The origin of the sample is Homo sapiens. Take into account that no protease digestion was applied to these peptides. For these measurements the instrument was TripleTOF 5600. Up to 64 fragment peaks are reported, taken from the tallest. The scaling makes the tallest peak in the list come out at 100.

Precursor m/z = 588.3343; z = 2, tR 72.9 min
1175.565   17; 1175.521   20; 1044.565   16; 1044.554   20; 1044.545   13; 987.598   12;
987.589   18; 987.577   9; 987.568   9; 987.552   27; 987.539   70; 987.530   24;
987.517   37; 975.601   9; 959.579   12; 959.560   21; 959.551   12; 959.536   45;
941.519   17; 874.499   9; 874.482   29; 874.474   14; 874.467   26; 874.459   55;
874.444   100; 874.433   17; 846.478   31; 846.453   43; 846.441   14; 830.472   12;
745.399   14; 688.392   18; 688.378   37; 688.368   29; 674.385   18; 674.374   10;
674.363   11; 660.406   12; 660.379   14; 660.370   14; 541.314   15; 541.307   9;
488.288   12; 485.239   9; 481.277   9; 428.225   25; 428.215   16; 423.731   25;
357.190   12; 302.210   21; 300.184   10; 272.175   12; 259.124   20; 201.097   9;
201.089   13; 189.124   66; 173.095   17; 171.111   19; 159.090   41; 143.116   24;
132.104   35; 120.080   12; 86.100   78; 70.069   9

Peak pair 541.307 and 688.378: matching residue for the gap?
The residue mass of phenylalanine (F) is 147.068, which matches the gap of 147.071.

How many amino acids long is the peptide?
10 residues.

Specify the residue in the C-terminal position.
L/I, leucine or isoleucine.

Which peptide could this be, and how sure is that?
1. AEARIFWLGL (secure)

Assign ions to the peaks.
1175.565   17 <unassigned>; 1175.521   20 <unassigned>; 1044.565   16 <b9>; 1044.554   20 <unassigned>; 1044.545   13 <unassigned>; 987.598   12 <unassigned>;
987.589   18 <unassigned>; 987.577   9 <unassigned>; 987.568   9 <unassigned>; 987.552   27 <unassigned>; 987.539   70 <b8>; 987.530   24 <unassigned>;
987.517   37 <unassigned>; 975.601   9 <unassigned>; 959.579   12 <unassigned>; 959.560   21 <unassigned>; 959.551   12 <a8>; 959.536   45 <unassigned>;
941.519   17 <unassigned>; 874.499   9 <unassigned>; 874.482   29 <unassigned>; 874.474   14 <unassigned>; 874.467   26 <unassigned>; 874.459   55 <b7>;
874.444   100 <unassigned>; 874.433   17 <unassigned>; 846.478   31 <unassigned>; 846.453   43 <unassigned>; 846.441   14 <unassigned>; 830.472   12 <unassigned>;
745.399   14 <unassigned>; 688.392   18 <unassigned>; 688.378   37 <b6>; 688.368   29 <unassigned>; 674.385   18 <unassigned>; 674.374   10 <unassigned>;
674.363   11 <unassigned>; 660.406   12 <unassigned>; 660.379   14 <unassigned>; 660.370   14 <unassigned>; 541.314   15 <unassigned>; 541.307   9 <b5>;
488.288   12 <y4>; 485.239   9 <unassigned>; 481.277   9 <unassigned>; 428.225   25 <b4>; 428.215   16 <unassigned>; 423.731   25 <unassigned>;
357.190   12 <internal EAR>; 302.210   21 <y3>; 300.184   10 <unassigned>; 272.175   12 <unassigned>; 259.124   20 <unassigned>; 201.097   9 <unassigned>;
201.089   13 <b2>; 189.124   66 <y2>; 173.095   17 <a2>; 171.111   19 <unassigned>; 159.090   41 <imm(W)>; 143.116   24 <unassigned>;
132.104   35 <y1>; 120.080   12 <imm(F)>; 86.100   78 <unassigned>; 70.069   9 <unassigned>

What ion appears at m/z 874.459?
The annotation at m/z 874.459 is b7, which stands for the first 7 residues (AEARIFW), charge 1+.

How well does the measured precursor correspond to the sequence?
The calculated m/z comes out at 588.3322, for an error of +3.5 ppm.

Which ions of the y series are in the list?
y1, y2, y3 and y4.